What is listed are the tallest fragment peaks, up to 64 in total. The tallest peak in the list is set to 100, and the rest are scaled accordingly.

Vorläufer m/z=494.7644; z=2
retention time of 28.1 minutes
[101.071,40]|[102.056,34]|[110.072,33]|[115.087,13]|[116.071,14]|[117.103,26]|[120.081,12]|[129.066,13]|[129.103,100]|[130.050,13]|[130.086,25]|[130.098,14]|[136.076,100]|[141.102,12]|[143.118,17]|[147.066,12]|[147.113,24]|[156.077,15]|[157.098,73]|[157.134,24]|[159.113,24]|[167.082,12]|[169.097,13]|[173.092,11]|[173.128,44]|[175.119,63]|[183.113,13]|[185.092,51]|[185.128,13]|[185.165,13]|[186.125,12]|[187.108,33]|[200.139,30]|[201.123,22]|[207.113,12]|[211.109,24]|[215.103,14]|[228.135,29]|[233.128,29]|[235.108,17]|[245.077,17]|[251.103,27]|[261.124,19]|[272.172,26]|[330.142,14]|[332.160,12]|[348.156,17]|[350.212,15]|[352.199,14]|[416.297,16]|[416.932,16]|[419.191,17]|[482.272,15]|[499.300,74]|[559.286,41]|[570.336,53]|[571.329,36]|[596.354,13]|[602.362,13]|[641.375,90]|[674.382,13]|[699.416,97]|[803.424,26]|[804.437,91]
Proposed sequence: SPYAAPVQR (prob. 0.99)
Mods: none | Chemical formula: C44H69N13O13 | Monoisotopic mass: 987.5138 Da | Precursor mass error: +0.5 ppm | Backbone bonds with an ion: 5 of 8 | Protein match: Methylcytosine dioxygenase TET (Tet, M9NEY8) | Position in protein: 879-887 | Organism: Drosophila melanogaster | Precursor neutral mass: 987.514 Da | Residues whose order the peaks leave open: S1-P2, P6-Q8
Fragment annotation: 136.076 = immonium Y | 804.437 = y7 | 641.375 = y6 | 499.300 = y4 | 157.098 = a2 | 175.119 = y1 | 570.336 = y5 | 185.092 = b2 | 101.071 = immonium Q | 419.191 = b4 | 348.156 = b3 | 482.272 = y4-NH3 | 330.142 = b3-H2O | 167.082 = b2-H2O | 332.160 = int(PYA)

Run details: The sample was obtained from Drosophila melanogaster. The peptides come from proteins digested with trypsin. Mass spectrometer Q Exactive, fragmentation HCD.